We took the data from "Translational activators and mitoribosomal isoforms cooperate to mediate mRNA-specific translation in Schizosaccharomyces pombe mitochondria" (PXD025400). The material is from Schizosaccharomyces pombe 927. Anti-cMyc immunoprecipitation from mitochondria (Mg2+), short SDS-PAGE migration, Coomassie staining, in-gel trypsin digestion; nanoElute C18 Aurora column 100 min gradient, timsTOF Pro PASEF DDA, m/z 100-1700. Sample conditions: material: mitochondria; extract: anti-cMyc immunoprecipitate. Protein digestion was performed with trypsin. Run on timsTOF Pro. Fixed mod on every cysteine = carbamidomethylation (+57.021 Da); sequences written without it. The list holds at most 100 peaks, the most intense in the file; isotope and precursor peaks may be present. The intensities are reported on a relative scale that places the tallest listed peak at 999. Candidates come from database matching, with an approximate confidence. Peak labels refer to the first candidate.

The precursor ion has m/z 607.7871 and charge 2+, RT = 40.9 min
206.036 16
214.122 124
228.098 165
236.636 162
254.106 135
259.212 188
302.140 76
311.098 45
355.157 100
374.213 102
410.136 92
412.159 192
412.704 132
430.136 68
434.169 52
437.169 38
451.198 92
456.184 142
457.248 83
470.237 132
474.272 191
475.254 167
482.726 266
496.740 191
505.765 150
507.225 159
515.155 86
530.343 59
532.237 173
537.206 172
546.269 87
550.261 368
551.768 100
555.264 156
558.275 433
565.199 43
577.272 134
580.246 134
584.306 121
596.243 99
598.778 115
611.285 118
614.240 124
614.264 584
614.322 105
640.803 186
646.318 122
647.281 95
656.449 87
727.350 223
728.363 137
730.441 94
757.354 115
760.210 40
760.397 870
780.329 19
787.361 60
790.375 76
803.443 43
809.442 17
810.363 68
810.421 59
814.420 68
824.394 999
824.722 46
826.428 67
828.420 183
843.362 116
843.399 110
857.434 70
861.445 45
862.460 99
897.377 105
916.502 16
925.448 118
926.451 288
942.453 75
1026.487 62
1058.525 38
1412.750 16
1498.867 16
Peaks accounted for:
* 451.20 = y3
* 614.26 = y4
* 727.35 = y5
* 824.39 = y6
* 412.70 = y6^2
* 925.45 = y7
* 1026.49 = y8
* 434.17 = y3-NH3
* 550.26 = y4-CH4SO
* 596.24 = y4-H2O
* 760.40 = y6-CH4SO
* 861.45 = y7-CH4SO
* 555.26 = y9-H2O^2
* 598.78 = p-H2O^2
* 475.25 = internal-TPLY
Putative IDs:
#1 STTTPLYM(ox)ER - 99%
Modified residues: oxidation on M8
Chemical formula: C51H83N13O19S
Calculated mass: 1213.5649 Da
Mass error: -4.3 ppm
Bonds covered: 6 of 9
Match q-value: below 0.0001
Order not shown by the fragments: S1-T2, M8-R10